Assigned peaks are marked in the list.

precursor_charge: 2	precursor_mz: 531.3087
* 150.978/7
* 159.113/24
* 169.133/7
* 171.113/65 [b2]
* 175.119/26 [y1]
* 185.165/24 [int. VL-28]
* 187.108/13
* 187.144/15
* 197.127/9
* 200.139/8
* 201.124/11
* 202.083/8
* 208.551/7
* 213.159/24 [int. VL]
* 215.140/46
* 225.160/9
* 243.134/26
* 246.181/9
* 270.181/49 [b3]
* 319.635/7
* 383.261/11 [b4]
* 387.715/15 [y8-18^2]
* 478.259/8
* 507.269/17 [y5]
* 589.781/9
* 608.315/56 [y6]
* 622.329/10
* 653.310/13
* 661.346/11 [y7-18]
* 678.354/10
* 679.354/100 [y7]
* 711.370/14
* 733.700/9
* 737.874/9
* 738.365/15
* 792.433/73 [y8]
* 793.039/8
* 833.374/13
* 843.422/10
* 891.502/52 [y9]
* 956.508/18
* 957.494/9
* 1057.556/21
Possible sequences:
1) AVVLATGGFAR, 0.99
Formula: C48H80N14O13
Theoretical neutral mass: 1060.6029 Da
Precursor error: -0.1 ppm
Share of listed intensity explained: 58%
Backbone bonds with an ion: 6 of 10
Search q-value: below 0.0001
Protein match: succinate dehydrogenase (ENJ61_02525, A0A7C5Q905)
Taxon: Aquifex aeolicus
Order taken from the database: A1-V2, G7-A10

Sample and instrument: The sample was taken from Aquifex aeolicus. The sample: strain: VF5; material: cells; medium: SME mineral medium with H2/CO2 and thiosulfate; time: late exponential phase; extract: soluble fraction. The digestion used trypsin. Instrument: Q Exactive; fragmentation: HCD.